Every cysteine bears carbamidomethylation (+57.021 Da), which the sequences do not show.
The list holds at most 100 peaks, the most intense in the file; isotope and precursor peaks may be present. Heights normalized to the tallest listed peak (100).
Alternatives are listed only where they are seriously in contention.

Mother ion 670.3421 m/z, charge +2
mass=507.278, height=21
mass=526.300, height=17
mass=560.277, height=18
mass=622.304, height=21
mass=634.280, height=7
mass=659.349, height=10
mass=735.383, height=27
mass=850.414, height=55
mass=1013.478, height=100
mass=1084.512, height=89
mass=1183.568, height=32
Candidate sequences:
1. GVVAYDLDTTTGK, 99%
PTMs: none
Elemental formula: C58H94N14O22
Cleavages seen: 7 of 12
Neutral mass: 1338.670 Da
Residues the ladder does not order: G1-V2, T9-K13
Assigned peaks: 507.278 y5, 622.304 y6, 735.383 y7, 850.414 y8, 1013.478 y9, 1084.512 y10, 1183.568 y11

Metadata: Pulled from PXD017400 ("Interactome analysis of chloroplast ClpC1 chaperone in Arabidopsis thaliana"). The analysed material came from Arabidopsis thaliana. Sample conditions: material: rosette leaf, StrepTactin affinity eluate. Proteins were digested with trypsin. The experiment used Q Exactive as its mass spectrometer.